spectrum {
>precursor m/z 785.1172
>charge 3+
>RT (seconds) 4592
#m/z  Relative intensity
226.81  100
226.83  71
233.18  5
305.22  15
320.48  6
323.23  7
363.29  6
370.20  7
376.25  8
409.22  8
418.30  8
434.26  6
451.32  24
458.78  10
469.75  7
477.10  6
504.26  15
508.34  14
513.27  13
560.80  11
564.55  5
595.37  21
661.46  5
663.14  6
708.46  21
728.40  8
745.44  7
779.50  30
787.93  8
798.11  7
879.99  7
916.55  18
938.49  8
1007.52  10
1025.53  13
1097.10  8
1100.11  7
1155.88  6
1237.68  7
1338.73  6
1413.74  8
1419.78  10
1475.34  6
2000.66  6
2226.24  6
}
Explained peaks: 451.32 y_1 +K[TMTpro]; 508.34 y_2 +G; 595.37 y_3 +S; 708.46 y_4 +L; 779.50 y_5 +A; 916.55 y_6 +H; 458.78 y_6^2+; 376.25 b_1 +[TMTpro]-A; 938.49 b_7; 1025.53 b_8 +S; 1237.68 b_10 +LV; 1338.73 b_11 +T; 787.93 b_13^2+ +VH; 879.99 b_15^2+ +AL; 1007.52 b_8-H2O; 1419.78 b_12-H2O; 409.22 internal TVHA; 305.22 tag ion
Shortlist:
1. [TMTpro]-ASFEAGASLVTVHALSGK[TMTpro]	99%
Precursor error: -0.0 ppm
Protein: Orotidine 5'-phosphate decarboxylase (pyrF, Q6MIZ8)
Residues: 83-100
Observed mass: 2352.330 Da
Order not shown by the fragments: S2-A7, L9-V10

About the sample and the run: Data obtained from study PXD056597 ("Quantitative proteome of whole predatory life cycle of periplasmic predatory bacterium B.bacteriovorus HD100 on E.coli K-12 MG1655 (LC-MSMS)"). Sample species: Bdellovibrio bacteriovorus HD100. Sample conditions: strain: HD100 and K-12 MG1655; material: cell pellet; genotype: wild type; medium: Ca/HEPES buffer. Proteolysis was carried out with trypsin. Note that the instrument was Orbitrap Fusion Lumos.